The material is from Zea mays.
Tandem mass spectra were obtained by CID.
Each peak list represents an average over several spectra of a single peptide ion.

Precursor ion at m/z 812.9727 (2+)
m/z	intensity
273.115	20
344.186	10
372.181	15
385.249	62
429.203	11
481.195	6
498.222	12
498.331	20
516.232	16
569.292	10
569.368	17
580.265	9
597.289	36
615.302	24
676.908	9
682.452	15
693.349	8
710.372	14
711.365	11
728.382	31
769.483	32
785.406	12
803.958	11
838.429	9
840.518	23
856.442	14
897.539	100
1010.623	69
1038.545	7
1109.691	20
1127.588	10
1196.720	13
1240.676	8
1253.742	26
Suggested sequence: SGQVGSVLGASLAIPLR - 99%
Modified residues: none | Intensity explained: 95% | Bond coverage: 12 of 16 | Residues whose order the peaks leave open: S1-Q3, P15-R17
Identified fragments: 273.115 is b3, 344.186 is a4, 372.181 is b4, 385.249 is y3, 429.203 is b5, 498.222 is b6-H2O, 498.331 is y4, 516.232 is b6, 569.368 is y5, 597.289 is b7-H2O, 615.302 is b7, 676.908 is y14^2+, 682.452 is y6, 710.372 is b8-H2O, 711.365 is b8-NH3, 728.382 is b8, 769.483 is y7, 785.406 is b9, 803.958 is p-H2O^2+, 838.429 is b10-H2O, 840.518 is y8, 856.442 is b10, 897.539 is y9, 1010.623 is y10, 1038.545 is b12-H2O, 1109.691 is y11, 1127.588 is b13, 1196.720 is y12, 1240.676 is b14, 1253.742 is y13